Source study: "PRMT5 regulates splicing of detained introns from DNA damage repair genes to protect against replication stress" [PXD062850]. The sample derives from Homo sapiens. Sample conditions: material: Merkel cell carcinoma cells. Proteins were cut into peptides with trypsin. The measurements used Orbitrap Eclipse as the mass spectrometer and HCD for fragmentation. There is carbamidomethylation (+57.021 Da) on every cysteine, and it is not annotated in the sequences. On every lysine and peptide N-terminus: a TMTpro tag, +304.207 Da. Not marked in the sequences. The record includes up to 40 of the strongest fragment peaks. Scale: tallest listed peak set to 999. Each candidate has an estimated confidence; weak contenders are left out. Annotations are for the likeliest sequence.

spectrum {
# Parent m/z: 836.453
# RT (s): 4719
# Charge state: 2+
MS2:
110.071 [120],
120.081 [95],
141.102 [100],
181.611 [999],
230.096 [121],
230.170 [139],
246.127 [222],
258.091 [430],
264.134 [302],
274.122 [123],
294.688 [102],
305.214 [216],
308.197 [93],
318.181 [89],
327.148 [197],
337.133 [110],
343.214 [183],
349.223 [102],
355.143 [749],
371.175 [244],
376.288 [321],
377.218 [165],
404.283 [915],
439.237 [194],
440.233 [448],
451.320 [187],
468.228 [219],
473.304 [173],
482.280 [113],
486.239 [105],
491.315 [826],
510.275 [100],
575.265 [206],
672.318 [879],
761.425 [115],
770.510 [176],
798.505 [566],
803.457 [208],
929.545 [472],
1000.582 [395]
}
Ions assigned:
* 318.181 = y2 +IW
* 575.265 = y4 +PC
* 672.318 = y5 +P
* 404.283 = b1 +V
* 491.315 = b2 +S
* 798.505 = b5 +PPL
* 929.545 = b6 +M
* 1000.582 = b7 +A
* 473.304 = b2-18
* 376.288 = a1
* 770.510 = a5
* 230.096 = PC-28 internal
* 246.127 = CI-28 internal
* 258.091 = PC internal
* 274.122 = CI internal
* 308.197 = PPL internal
* 355.143 = PPC internal
* 371.175 = PCI internal
* 439.237 = PPLM internal
* 468.228 = PPCI internal
* 510.275 = PPLMA internal
* 305.214 = tag ion
Best candidate: VSPPLMAPPCIW (99%)
Formula: C72[13C]7H123N15[15N]2O18S2
Theoretical neutral mass: 1670.8849 Da
Explained intensity: 67%
Cleavages seen: 7 of 11
Protein match: Protein TMED8 (TMED8, Q6PL24)
Protein positions: 152-163
Organism: Homo sapiens
Precursor neutral mass: 1670.891 Da
Cleavage: one end was not made by the enzyme